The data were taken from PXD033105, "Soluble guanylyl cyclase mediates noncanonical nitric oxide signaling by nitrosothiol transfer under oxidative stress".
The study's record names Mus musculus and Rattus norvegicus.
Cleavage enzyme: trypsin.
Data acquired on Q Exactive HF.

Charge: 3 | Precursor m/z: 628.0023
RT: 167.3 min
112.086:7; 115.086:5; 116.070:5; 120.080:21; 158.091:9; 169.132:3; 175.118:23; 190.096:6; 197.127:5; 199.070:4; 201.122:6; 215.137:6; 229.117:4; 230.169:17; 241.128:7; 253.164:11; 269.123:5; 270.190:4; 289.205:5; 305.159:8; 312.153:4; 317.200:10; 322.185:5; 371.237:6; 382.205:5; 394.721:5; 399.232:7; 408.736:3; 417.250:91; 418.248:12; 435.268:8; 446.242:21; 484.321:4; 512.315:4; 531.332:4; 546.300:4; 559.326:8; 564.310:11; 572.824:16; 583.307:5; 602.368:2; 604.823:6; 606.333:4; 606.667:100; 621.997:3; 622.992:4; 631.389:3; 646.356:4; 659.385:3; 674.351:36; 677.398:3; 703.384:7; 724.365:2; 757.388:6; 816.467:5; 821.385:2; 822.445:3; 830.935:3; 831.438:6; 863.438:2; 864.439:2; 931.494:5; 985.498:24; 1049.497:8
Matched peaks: {"175.118": "y1", "322.185": "y2", "435.268": "y3", "564.310": "y4", "417.250": "y6(2+)", "604.823": "y9(2+)", "317.200": "b1", "446.242": "b2", "559.326": "b3", "674.351": "b4", "821.385": "b5", "1049.497": "b7", "724.365": "b10(2+)", "158.091": "y1-NH3", "305.159": "y2-NH3", "546.300": "y4-H2O", "703.384": "y5-NH3", "816.467": "y6-NH3", "408.736": "y6-NH3(2+)", "931.494": "y7-NH3", "572.824": "y9-CH4SO(2+)", "757.388": "b5-CH4SO", "985.498": "b7-CH4SO", "289.205": "a1", "418.248": "a2", "531.332": "a3", "646.356": "a4", "606.667": "p-CH4SO(3+)", "621.997": "p-H2O(3+)", "201.122": "internal LD-CO", "229.117": "internal LD", "270.190": "internal IR", "399.232": "internal IRE", "512.315": "internal IREI", "112.086": "immonium R-NH3", "120.080": "immonium F", "230.169": "intact tag"}
Peptide call: (tmt)-SELDM(ox)LDIREIFR
P(correct): 99%
Calculated mass: 1880.9869 Da
Backbone bonds with an ion: 10 of 12